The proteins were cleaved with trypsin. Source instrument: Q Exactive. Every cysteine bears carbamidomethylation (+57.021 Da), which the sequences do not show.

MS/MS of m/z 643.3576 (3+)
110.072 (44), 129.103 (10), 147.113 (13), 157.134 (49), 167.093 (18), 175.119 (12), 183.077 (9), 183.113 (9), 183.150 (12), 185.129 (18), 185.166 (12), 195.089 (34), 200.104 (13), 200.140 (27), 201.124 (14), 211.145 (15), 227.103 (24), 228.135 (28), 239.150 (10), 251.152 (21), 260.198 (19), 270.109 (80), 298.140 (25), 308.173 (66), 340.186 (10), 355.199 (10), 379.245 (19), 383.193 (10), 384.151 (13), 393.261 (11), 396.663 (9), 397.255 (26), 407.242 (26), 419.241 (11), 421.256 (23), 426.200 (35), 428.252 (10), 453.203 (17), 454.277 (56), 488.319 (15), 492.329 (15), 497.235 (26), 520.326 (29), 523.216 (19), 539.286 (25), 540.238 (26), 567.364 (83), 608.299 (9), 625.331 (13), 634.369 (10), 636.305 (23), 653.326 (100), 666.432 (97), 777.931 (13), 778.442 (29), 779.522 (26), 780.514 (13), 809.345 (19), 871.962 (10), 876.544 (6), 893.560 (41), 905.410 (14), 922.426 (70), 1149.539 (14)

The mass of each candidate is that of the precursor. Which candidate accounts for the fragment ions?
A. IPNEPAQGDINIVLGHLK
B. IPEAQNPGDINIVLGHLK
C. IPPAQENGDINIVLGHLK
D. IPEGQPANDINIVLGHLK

Selected: B, IPEAQNPGDINIVLGHLK. b and y ions that find a matching peak: 11 for A, 14 for B, 11 for C and 12 for D.

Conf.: 0.99
Fragment matches:
ion	m/z
y1	147.11
y2	260.20
y3	397.26
y4	454.28
y5	567.36
y6	666.43
y7	779.52
y8	893.56
b2	211.15
b3	340.19
b5	539.29
b6	653.33
b9	922.43
b11	1149.54
y1-H2O	129.10
y3-H2O	379.25
y8-NH3	876.54
b6-NH3	636.31
b9-NH3	905.41
a2	183.15
a6	625.33
GH-CO internal	167.09
GH internal	195.09
AQ internal	200.10
IN-CO internal	200.14
PE internal	227.10
IN internal	228.14
HL internal	251.15
PGD internal	270.11
PEA internal	298.14
LGH internal	308.17
PGDI internal	383.19
NPGD internal	384.15
VLGH internal	407.24
LGHL internal	421.26
PEAQ internal	426.20
PGDIN internal	497.24
immonium H	110.07